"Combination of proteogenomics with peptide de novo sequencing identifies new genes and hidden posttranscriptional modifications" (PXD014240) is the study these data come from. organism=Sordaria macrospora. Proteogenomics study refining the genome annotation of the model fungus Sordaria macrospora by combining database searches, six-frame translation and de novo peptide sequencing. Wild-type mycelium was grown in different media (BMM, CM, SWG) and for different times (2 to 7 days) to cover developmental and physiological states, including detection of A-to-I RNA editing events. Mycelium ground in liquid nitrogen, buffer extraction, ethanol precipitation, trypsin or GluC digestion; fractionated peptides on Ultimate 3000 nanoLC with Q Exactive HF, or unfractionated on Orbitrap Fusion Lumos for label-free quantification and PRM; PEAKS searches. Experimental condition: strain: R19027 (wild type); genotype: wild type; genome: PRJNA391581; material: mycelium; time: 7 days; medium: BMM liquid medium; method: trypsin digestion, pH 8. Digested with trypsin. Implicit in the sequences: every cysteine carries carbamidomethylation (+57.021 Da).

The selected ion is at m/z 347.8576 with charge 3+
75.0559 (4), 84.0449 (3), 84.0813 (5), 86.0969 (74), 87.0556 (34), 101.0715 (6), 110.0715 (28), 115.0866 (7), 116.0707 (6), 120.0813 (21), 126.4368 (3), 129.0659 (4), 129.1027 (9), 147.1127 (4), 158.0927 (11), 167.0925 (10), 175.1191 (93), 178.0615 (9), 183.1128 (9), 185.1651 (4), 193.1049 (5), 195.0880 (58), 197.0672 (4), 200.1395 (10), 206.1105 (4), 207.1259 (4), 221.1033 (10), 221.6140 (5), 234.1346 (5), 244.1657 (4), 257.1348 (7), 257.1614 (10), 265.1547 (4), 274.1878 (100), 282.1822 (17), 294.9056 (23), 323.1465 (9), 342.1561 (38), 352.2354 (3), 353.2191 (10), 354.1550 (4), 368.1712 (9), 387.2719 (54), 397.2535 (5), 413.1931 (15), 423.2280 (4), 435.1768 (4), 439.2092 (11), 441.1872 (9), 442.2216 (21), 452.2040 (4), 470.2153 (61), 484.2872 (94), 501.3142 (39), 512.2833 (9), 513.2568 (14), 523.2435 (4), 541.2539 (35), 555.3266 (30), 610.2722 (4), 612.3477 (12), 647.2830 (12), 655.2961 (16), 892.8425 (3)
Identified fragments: immonium L/I = 86.0969, immonium N = 87.0556, int. AG-CO = 101.0715, immonium H = 110.0715, immonium F = 120.0813, int. AG = 129.0659, y1-NH3 = 158.0927, a2 = 167.0925, y1 = 175.1191, b2 = 195.0880, y2-NH3 = 257.1614, y2 = 274.1878, b3 = 342.1561, y3 = 387.2719, b4 = 413.1931, a5 = 442.2216, b5-H2O = 452.2040, b5 = 470.2153, y4-NH3 = 484.2872, y4 = 501.3142, a6 = 513.2568, b6-H2O = 523.2435, b6 = 541.2539, y5-NH3 = 555.3266, y6-NH3 = 612.3477, b7 = 655.2961
Best hit: GHFAGANLVR
Posterior probability: 99%
Precursor error: -0.6 ppm; Explained intensity: 77%; Backbone bonds with an ion: 8 of 9; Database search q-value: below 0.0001; From protein: Gluconokinase (SMACR_07320, A0A8S8ZIW1); Measured neutral mass: 1040.551 Da